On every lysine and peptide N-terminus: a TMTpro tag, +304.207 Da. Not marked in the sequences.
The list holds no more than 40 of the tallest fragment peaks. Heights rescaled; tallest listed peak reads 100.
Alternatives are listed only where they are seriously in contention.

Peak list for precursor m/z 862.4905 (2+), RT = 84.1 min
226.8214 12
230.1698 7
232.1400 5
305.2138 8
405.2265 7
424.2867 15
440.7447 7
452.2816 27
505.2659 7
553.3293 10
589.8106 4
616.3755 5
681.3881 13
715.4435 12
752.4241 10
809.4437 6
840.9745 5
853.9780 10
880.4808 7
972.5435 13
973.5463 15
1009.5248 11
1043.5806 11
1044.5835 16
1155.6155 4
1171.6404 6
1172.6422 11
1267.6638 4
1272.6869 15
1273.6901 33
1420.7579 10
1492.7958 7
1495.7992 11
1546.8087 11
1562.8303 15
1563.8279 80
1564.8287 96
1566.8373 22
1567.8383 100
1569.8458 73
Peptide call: FTQAGAEVSALLGR (very high)
Modifications: only the fixed ones; Theoretical neutral mass: 1722.9589 Da; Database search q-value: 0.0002; Source protein: ATP synthase subunit beta (atpD, Q6MGM7); Species: Bdellovibrio bacteriovorus; Precursor neutral mass: 1722.966 Da; Order not fixed by the main ion series: S9-L12, G13-R14
Labelled peaks: 232.1400 y2, 305.2138 tag ion, 424.2867 a1, 452.2816 b1, 553.3293 b2, 616.3755 y6, 681.3881 b3, 715.4435 y7, 752.4241 b4, 809.4437 b5, 853.9780 precursor-NH3²⁺, 880.4808 b6, 972.5435 y10, 973.5463 y10 iso1, 1009.5248 b7, 1043.5806 y11, 1171.6404 y12, 1272.6869 y13

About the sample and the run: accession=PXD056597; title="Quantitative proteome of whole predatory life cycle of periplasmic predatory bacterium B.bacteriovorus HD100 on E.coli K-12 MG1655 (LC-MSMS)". organism=Bdellovibrio bacteriovorus HD100. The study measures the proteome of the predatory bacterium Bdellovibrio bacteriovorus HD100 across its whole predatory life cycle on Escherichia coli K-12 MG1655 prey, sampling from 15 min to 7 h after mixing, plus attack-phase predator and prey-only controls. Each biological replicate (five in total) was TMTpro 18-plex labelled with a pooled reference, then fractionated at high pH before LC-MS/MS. Sample conditions: strain: HD100 and K-12 MG1655; material: cell pellet; genotype: wild type; medium: Ca/HEPES buffer. Protein digestion was performed with trypsin. These spectra were measured on Orbitrap Fusion Lumos.